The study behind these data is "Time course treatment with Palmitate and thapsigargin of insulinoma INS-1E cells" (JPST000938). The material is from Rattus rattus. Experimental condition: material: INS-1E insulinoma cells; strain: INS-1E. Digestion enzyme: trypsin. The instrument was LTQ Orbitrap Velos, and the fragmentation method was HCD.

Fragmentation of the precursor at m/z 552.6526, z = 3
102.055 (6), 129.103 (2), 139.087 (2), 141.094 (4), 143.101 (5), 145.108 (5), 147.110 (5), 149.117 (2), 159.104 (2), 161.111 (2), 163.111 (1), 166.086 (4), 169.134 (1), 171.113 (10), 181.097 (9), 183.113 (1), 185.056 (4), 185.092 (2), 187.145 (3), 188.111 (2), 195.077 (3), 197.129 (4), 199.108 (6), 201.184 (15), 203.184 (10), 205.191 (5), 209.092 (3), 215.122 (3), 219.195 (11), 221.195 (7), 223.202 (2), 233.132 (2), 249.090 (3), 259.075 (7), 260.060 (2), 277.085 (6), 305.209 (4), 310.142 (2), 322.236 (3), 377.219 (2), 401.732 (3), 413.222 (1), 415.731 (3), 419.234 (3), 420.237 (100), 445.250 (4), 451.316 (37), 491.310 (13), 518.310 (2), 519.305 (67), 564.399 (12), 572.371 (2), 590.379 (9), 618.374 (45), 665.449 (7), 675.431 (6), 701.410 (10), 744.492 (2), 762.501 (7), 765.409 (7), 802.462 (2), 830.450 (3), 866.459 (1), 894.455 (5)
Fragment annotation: y1 = 451.316 | y2 = 564.399 | y3 = 665.449 | y4 = 762.501 | b1 = 420.237 | b2 = 519.305 | b3 = 618.374 | b4 = 765.409 | b5 = 894.455 | y4-18 = 744.492 | b4-64 = 701.410 | b5-64 = 830.450 | a2 = 491.310 | a3 = 590.379 | a5 = 866.459 | internal PT-28 = 171.113 | internal PT-18 = 181.097 | internal PT = 199.108 | internal M[+15.9949]E-28 = 249.090 | internal M[+15.9949]E-18 = 259.075 | internal M[+15.9949]E = 277.085 | imm(E) = 102.055 | whole tag = 305.209
Sequences that fit:
- [+304.2054]-DVVM[+15.9949]EPTIK[+304.2054], probability 0.99
PTMs: an iTRAQ 8-plex tag on the N-terminus, oxidation on M4 and an iTRAQ 8-plex tag on K9
Molecular formula: C59[13C]14H126N16[15N]2O22S
Monoisotopic mass: 1654.9425 Da
Bond coverage: 8 of 8
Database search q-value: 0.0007
Protein match: RNA cytidine acetyltransferase (Nat10, A6HNS0)
Protein positions: 923-931